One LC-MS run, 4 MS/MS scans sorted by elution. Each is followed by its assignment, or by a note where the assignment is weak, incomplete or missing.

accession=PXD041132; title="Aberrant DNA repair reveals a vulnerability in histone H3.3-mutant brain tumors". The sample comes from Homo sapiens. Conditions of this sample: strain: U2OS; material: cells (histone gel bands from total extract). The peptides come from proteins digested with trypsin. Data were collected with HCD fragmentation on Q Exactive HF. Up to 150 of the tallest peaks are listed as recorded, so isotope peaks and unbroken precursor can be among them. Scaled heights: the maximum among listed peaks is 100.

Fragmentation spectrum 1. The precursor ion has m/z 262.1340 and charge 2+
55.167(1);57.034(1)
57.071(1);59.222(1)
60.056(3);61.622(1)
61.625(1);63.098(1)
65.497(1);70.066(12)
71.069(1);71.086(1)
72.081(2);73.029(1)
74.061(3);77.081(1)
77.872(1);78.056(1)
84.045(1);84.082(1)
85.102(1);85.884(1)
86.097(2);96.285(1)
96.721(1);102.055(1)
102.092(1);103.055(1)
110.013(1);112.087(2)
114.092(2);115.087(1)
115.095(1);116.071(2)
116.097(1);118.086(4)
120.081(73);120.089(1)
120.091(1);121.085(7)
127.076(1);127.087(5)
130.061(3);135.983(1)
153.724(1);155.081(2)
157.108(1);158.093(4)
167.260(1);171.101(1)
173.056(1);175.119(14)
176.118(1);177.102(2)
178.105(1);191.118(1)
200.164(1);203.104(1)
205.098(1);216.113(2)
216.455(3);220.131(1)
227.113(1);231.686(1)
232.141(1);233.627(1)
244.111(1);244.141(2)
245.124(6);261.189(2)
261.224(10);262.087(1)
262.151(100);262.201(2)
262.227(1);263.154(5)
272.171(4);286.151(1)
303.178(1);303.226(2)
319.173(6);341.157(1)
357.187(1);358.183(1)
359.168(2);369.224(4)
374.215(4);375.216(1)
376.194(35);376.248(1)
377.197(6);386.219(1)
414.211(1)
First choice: unknown
Measured neutral mass: 522.253 Da

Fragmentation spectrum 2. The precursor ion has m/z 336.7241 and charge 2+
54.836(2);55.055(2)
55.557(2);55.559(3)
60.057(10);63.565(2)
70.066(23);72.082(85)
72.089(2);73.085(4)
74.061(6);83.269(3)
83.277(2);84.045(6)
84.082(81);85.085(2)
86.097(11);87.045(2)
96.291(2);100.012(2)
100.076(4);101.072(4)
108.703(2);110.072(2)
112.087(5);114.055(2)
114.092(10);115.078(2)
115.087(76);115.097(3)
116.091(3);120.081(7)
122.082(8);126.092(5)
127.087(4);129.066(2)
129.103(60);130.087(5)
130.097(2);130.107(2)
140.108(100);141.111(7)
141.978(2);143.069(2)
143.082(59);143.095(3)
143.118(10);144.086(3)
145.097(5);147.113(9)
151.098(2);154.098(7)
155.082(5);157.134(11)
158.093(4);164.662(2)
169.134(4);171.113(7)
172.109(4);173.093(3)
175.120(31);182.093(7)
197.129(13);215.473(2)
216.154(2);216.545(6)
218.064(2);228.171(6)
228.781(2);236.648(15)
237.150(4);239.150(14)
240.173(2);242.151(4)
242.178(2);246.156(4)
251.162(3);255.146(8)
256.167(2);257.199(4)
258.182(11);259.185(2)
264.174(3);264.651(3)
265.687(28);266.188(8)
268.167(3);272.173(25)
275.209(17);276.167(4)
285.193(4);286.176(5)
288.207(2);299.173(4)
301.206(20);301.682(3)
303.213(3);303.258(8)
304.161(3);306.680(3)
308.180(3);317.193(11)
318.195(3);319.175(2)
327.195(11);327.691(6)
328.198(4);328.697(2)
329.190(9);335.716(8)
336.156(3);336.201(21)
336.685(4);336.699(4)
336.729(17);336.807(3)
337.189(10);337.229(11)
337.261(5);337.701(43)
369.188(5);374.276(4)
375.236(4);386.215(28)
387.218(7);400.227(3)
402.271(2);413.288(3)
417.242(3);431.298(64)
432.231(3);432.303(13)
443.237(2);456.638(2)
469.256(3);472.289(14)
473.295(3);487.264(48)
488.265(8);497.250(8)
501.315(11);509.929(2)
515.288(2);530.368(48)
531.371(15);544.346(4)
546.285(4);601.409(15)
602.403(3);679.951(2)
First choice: AAVGVKK
ID confidence: probable
Modifications: none
Theoretical neutral mass: 671.4330 Da
Explained intensity: 43%
Bond coverage: 6 of 6
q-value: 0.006
Measured neutral mass: 671.434 Da
Matched peaks:
mz,ion
147.113,y1
275.209,y2
374.276,y3
431.298,y4
216.154,y4 2+
530.368,y5
265.687,y5 2+
601.409,y6
301.206,y6 2+
143.082,b2
242.151,b3
299.173,b4
129.103,y1-H2O
130.087,y1-NH3
257.199,y2-H2O
258.182,y2-NH3
413.288,y4-H2O
115.087,a2
256.167,internal-VGV
285.193,internal-GVK
72.082,V immonium
84.082,K-NH3 immonium
73.085,V immonium iso1
85.085,K-NH3 immonium iso1
116.091,a2 iso1
130.107,y1-H2O iso1
144.086,b2 iso1
259.185,y2-NH3 iso1
266.188,y5 2+ iso1
432.303,y4 iso1
531.371,y5 iso1

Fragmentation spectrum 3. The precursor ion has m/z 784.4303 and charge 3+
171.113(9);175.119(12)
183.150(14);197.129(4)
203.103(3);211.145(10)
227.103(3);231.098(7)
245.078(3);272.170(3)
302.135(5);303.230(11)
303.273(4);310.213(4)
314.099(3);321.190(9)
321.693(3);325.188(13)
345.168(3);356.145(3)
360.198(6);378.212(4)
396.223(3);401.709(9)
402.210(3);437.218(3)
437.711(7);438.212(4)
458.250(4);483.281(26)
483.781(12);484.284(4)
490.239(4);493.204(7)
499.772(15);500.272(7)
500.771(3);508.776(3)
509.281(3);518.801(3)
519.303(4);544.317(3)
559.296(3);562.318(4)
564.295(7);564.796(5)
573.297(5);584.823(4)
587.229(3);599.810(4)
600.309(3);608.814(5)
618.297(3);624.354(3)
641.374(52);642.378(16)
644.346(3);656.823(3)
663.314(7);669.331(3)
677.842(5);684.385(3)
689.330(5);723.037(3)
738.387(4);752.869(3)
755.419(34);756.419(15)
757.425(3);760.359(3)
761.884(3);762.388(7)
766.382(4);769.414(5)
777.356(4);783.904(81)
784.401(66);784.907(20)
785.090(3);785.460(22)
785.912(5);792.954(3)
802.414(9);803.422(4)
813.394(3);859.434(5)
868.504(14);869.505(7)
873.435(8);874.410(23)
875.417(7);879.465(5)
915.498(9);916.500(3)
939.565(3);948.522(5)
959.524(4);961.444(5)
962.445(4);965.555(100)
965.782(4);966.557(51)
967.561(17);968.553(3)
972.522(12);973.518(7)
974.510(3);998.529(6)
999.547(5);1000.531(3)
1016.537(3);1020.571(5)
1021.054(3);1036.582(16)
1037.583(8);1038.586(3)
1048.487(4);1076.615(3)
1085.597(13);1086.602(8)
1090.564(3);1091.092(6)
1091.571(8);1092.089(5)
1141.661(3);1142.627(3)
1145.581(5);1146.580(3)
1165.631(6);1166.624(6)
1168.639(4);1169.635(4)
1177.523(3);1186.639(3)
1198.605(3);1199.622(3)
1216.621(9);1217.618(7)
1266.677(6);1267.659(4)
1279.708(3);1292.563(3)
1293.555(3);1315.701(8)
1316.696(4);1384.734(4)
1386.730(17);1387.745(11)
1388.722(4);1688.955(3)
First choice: none found
Measured neutral mass: 2350.269 Da

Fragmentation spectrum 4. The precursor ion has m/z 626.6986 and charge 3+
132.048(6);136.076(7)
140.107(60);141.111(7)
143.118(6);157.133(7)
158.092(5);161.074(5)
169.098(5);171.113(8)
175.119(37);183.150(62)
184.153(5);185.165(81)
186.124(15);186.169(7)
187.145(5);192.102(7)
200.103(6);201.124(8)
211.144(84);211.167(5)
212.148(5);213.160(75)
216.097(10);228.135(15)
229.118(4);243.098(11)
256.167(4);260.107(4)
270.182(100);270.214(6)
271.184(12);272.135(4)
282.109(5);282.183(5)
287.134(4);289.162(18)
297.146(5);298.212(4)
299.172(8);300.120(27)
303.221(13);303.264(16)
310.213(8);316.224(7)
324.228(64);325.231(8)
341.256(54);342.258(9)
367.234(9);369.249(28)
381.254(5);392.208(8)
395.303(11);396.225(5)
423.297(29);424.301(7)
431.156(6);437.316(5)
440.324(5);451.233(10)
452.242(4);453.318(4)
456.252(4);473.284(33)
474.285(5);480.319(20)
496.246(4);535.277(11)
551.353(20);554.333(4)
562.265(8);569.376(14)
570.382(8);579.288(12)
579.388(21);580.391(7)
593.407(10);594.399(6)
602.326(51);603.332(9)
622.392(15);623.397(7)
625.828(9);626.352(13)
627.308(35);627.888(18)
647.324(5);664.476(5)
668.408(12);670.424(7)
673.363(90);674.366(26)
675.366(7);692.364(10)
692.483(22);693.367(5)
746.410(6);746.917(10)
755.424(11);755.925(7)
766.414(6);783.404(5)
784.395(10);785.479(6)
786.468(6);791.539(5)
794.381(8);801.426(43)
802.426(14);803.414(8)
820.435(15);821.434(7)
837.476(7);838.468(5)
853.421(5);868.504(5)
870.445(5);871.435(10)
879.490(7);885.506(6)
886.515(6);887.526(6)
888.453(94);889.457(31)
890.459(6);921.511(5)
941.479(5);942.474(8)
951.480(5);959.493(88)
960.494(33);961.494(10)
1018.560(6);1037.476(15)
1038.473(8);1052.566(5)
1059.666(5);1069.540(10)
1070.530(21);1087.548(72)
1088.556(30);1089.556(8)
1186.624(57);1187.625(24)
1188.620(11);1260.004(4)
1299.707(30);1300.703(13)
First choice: unknown
Measured neutral mass: 1877.074 Da